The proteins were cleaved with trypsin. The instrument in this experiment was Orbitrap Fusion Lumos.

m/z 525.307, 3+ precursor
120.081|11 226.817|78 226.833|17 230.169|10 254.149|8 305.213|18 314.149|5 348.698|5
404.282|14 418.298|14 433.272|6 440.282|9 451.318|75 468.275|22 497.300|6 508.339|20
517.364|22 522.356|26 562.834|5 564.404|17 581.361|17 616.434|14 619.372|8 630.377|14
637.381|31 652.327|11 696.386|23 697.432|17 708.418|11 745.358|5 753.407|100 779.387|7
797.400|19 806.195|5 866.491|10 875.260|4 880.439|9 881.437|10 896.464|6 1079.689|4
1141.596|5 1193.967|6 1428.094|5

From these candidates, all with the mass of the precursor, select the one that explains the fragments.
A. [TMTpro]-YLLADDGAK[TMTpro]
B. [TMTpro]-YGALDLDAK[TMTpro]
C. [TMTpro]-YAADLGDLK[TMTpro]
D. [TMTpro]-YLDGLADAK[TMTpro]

Choice D, [TMTpro]-YLDGLADAK[TMTpro]. Matches among the b and y ions: 4 for A, 4 for B, 3 for C and 9 for D.

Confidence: 99%
Ion assignments:
- 451.318: y1
- 522.356: y2
- 637.381: y3
- 708.418: y4
- 468.275: b1
- 581.361: b2
- 696.386: b3
- 753.407: b4
- 866.491: b5
- 619.372: y3-H2O
- 440.282: a1
- 305.213: intact tag